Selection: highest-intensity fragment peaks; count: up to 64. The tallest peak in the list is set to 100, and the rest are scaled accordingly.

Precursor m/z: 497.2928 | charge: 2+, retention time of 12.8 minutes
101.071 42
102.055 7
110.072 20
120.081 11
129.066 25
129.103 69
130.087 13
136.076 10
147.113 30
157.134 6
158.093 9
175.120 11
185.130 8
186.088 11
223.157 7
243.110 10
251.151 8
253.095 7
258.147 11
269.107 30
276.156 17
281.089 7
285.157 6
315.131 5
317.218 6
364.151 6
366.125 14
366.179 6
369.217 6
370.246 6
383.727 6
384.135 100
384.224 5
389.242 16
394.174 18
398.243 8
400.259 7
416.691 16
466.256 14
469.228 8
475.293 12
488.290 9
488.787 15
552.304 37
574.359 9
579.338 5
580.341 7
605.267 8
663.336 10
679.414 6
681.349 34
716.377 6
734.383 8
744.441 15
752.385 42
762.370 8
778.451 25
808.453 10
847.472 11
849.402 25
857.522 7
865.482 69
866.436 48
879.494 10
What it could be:
  KSGFVSAGLK [high, 99%]
PTMs: none; Formula: C45H76N12O13; Calculated monoisotopic mass: 992.5655 Da; Error: +5.6 ppm; Intensity explained: 27%; Bond coverage: 7 of 9; Protein match: Uncharacterized protein (DVU_1005, Q72DC4); Location: 152-161; Precursor neutral mass: 992.571 Da
Assigned peaks:
mz,ion
120.081,imm(F)
129.103,y1-H2O+
130.087,y1-NH3+
147.113,y1+
317.218,y3+
370.246,y4-H2O+
475.293,y5+
488.290,prec-H2O++
574.359,y6+
716.377,b8-H2O+
734.383,b8+
778.451,y8+
847.472,b9+
865.482,y9+
Apparently also in the isolation window: GANAEYLEK [z=2] - b2+ 129.066, b3+ 243.110, y2+ 276.156, y3+ 389.242, y4+ 552.304, y5+ 681.349, y6+ 752.385

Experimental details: The study's record names Nitratidesulfovibrio vulgaris str. Hildenborough and Methanococcus maripaludis S2. Sample conditions: material: whole cells; medium: CCMA medium, anaerobic, 37 °C; time: stationary phase. The digestion used trypsin. Note that the data were acquired on Orbitrap Exploris 480 with HCD fragmentation.